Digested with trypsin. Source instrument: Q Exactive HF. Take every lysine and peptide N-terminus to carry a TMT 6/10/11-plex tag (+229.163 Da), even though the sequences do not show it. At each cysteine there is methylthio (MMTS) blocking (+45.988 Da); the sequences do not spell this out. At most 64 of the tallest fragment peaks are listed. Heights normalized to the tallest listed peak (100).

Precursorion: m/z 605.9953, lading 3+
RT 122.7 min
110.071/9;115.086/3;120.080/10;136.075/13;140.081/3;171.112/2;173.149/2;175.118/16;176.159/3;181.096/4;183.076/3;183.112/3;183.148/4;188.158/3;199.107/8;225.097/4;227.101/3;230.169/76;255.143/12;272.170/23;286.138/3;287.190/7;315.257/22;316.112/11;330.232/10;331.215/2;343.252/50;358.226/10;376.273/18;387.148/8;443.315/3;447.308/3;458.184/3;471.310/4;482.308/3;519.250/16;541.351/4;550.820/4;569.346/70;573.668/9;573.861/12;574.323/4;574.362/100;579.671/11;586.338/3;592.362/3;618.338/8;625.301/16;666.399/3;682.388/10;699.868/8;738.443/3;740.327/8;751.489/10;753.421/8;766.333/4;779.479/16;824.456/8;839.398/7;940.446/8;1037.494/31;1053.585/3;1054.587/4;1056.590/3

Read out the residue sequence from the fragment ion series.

For the precursor at m/z 605.9953 in charge state 3+, the neutral mass is 1814.964 Da.

y series (read from the C-terminus; start 19.018, water plus a proton):
y1 175.118: +156.100 = R
y2 272.170: +97.052 = P
y? 625.301: +353.131 = a gap that this step does not resolve
y? 740.327: +115.026 = D
y? 839.398: +99.071 = V
y? 940.446: +101.048 = T
y? 1037.494: +97.048 = P
From the last y ion to the intact peptide (MH+): 778.48 = a gap that this step does not resolve

b ions: N-terminus first, starting mass one proton (1.007):
b1 343.252: +342.245 = L/I with the terminal +229.16
b3 569.346: +226.094 = maybe E + P; order not shown
b4 666.399: +97.053 = P
b5 779.479: +113.080 = L/I

Partial sequence: L<226.094>PLPTVD<353.131>PR. Each L may be isoleucine.

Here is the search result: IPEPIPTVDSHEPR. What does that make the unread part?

226.094 Da is PE, whose residues add up to 226.095.
353.131 Da is SHE, whose residues add up to 353.134.
The whole peptide comes to 1814.973 Da, against 1814.964 measured.

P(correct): 0.99
Annotated peaks: immonium H (110.071); int(PT-CO) (171.112); y1 (175.118); int(PT-H2O) (181.096); int(PT) (199.107); int(SH) (225.097); int(PE) (227.101); tag ion (230.169); y2-NH3 (255.143); y2 (272.170); a1 (315.257); b1 (343.252); y9++ (519.250); a3 (541.351); b3 (569.346); y5 (625.301); b4 (666.399); y6 (740.327); a5 (751.489); b5 (779.479); y7 (839.398); y8 (940.446); y9 (1037.494)